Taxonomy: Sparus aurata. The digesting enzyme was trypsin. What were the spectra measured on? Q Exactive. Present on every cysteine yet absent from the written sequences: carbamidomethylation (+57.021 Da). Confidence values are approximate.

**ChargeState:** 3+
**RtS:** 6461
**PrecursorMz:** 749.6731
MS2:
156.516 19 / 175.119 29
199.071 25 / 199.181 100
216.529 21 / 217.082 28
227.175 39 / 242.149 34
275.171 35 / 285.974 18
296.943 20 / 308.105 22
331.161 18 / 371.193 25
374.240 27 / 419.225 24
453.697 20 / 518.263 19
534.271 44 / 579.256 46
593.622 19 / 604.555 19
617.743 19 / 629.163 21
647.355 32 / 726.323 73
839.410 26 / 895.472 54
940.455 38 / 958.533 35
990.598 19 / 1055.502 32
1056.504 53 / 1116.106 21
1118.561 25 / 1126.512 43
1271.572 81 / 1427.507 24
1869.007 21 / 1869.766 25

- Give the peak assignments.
  242.149 [b2]; 331.161 [y3-17]; 371.193 [b3]; 419.225 [y4]; 518.263 [b4]; 579.256 [y5]; 726.323 [y6]; 839.410 [y7]; 940.455 [y8]; 1126.512 [y10]

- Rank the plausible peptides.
  LQEFTENCVDATIFCANSK, 0.99

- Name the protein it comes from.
  Soluble scavenger receptor cysteine-rich domain-containing protein SSC5D (LOC115573554, A0A671VY82), residues 213 to 231.

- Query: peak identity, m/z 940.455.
  Identity of m/z 940.455: y8 - the last 8 residues (TIFCANSK), charge 1+.